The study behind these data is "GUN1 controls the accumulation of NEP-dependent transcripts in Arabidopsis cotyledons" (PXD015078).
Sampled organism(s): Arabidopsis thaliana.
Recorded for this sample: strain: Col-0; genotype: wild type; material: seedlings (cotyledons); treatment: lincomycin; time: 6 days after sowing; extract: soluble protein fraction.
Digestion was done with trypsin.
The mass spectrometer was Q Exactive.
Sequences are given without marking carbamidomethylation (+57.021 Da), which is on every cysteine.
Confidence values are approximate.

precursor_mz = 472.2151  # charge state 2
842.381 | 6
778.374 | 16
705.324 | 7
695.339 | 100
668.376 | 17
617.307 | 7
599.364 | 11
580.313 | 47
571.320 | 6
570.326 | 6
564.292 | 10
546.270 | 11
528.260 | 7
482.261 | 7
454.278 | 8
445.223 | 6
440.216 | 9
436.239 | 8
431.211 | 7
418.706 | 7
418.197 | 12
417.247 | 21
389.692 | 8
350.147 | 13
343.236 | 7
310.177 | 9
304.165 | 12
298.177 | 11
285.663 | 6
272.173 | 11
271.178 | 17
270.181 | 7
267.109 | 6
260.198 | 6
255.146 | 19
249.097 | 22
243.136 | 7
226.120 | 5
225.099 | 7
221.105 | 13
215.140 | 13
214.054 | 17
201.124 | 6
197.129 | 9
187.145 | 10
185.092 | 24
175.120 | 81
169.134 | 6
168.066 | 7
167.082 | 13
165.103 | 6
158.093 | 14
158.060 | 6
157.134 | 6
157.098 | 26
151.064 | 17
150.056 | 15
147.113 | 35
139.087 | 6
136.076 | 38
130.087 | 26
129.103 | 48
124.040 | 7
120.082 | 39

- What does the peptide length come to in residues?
  Residues: 7.

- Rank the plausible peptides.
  {"TM(+15.99)DYLER": 0.99}

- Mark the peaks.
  {"175.12": "y1", "304.17": "y2", "417.25": "y3", "580.31": "y4", "695.34": "y5", "842.38": "y6", "158.09": "y1-NH3", "778.37": "y6-CH4SO", "185.09": "b2-CH4SO", "440.22": "precursor-CH4SO 2+", "136.08": "Imm-Y"}

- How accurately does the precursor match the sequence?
  The expected m/z is 472.2131, making the error +4.2 ppm.